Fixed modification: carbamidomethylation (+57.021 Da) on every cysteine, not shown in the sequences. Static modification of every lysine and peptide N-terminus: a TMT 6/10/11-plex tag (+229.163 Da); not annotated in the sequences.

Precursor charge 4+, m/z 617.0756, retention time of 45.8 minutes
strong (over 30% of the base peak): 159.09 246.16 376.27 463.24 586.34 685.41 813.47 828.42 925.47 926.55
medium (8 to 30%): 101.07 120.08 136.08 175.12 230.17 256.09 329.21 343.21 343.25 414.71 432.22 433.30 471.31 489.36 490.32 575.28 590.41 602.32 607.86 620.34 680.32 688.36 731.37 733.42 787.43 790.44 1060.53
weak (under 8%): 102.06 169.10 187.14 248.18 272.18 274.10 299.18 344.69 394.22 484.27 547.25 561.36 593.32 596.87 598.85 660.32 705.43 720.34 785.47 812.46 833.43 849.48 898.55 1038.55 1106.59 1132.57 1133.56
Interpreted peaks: 376.27 [y1 +K], 489.36 [y2 +I], 590.41 [y3 +T], 705.43 [y4 +D], 849.48 [y6 +SG], 1106.59 [y9 +AAD], 575.28 [b3 +NAC], 688.36 [b4 +L], 787.43 [b5 +V], 1060.53 [b8 +GSE], 256.09 [int. GSE-H2O], 274.10 [int. GSE], 102.06 [imm E], 159.09 [imm W], 230.17 [cleaved tag]
Best candidate: NACLVGSEWIAADSGDTIK
Reliability: high, 99%
Modifications: only the fixed ones; Monoisotopic mass: 2464.2674 Da; Precursor mass error: +2.4 ppm; Intensity explained: 27%; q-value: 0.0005; Measured neutral mass: 2464.273 Da; Stretches of unproven order: N1-C3, G6-E8, W9-I10, A11-D13, S14-G15

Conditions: Taxon: Oceanidesulfovibrio marinus. Experimental condition: run type: fraction series; strain: CS1; material: cells. Enzymatic digestion was performed using trypsin. Fragmentation by HCD; spectra measured on Q Exactive Plus.